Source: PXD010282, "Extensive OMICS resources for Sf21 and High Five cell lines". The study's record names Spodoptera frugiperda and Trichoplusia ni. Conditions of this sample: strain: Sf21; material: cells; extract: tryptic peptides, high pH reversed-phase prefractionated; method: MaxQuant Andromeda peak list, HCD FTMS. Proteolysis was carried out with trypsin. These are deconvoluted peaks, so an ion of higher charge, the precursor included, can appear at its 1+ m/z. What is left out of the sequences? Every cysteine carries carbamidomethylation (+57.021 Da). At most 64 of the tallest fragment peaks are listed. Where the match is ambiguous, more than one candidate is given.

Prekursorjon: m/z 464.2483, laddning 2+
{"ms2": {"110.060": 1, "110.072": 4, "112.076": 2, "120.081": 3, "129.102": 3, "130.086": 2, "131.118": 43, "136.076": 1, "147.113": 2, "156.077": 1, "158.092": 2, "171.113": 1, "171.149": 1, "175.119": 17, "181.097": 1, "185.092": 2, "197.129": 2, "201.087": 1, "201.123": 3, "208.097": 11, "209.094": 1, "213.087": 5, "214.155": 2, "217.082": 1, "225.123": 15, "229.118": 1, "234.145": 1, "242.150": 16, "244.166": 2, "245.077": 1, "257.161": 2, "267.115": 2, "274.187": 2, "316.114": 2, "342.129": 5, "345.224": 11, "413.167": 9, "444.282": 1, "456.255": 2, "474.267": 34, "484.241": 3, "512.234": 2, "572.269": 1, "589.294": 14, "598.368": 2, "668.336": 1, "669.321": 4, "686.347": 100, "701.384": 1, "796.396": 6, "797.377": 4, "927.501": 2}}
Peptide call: LQPDEAVR
Match confidence: 99%
PTMs: none; Theoretical neutral mass: 926.4821 Da; Precursor error: -0.1 ppm; Explained intensity: 73%; Precursor neutral mass: 926.482 Da; Order not shown by the fragments: L1-Q2
Ion assignments:
m/z 158.092: y1-NH3
m/z 171.113: int. AV
m/z 175.119: y1
m/z 185.092: int. PD-CO
m/z 201.087: int. EA
m/z 213.087: int. PD
m/z 214.155: a2
m/z 217.082: int. DE-CO
m/z 225.123: b2-NH3
m/z 242.150: b2
m/z 245.077: int. DE
m/z 257.161: y2-NH3
m/z 274.187: y2
m/z 316.114: int. DEA
m/z 342.129: int. PDE
m/z 345.224: y3
m/z 413.167: int. PDEA
m/z 456.255: y4-H2O
m/z 474.267: y4
m/z 512.234: int. PDEAV
m/z 572.269: y5-NH3
m/z 589.294: y5
m/z 668.336: y6-H2O
m/z 669.321: y6-NH3
m/z 686.347: y6
m/z 796.396: y7-H2O
m/z 797.377: y7-NH3